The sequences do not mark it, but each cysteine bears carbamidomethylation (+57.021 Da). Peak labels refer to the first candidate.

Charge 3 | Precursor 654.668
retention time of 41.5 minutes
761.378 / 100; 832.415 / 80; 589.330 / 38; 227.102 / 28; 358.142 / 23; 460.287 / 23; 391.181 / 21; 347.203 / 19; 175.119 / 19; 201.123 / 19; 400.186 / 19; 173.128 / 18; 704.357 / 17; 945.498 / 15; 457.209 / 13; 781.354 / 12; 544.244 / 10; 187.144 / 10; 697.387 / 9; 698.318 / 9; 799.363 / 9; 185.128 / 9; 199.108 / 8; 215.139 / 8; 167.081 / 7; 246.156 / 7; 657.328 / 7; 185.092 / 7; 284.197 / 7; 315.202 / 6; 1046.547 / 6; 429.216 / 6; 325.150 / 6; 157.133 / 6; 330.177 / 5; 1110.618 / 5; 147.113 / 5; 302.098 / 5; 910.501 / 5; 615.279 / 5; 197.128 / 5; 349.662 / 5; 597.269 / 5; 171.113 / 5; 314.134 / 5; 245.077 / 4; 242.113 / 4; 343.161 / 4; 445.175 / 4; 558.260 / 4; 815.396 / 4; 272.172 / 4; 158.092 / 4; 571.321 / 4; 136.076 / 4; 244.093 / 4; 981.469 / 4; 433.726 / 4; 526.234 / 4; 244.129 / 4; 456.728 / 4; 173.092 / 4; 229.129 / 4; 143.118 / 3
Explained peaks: y7 761.378 | y8 832.415 | y5 589.330 | int. PE 227.102 | int. PEM 358.142 | y4 460.287 | y3 347.203 | y1 175.119 | b2 201.123 | a2 173.128 | y6 704.357 | y9 945.498 | int. PEMV 457.209 | int. PEMVS 544.244 | int. TL-CO 187.144 | int. LA 185.128 | int. PE-CO 199.108 | int. TL 215.139 | int. SP-H2O 167.081 | y2 246.156 | b6 657.328 | int. SP 185.092 | y10 1046.547 | int. LA-CO 157.133 | y3-NH3 330.177 | int. GDE 302.098 | int. PEMVSA 615.279 | int. TL-H2O 197.128 | int. SPE 314.134 | int. DE 245.077 | int. SPEM 445.175 | b5 558.260 | b8 815.396 | y1-NH3 158.092 | y5-H2O 571.321 | int. AGD 244.093 | int. AT 173.092 | y2-NH3 229.129
Candidate sequences:
1. LSPEMVSATTLAGDEITAR | 99%
Modifications: none | Chemical formula: C82H140N22O31S | Intensity explained: 76% | Bonds covered: 14 of 18 | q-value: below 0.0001 | Protein match: Phosphoglucomutase (pgm, B6EHM4) | Neutral mass: 1960.982 Da

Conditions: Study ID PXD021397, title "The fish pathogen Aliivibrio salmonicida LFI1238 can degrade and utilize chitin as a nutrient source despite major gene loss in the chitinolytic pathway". Sample source (organism): Aliivibrio salmonicida LFI1238. Sample details: strain: LFI1238; medium: minimal medium with 1% beta-chitin as sole carbon source; time: mid-exponential phase. Protease used: trypsin. Fragmentation by HCD; spectra measured on Q Exactive.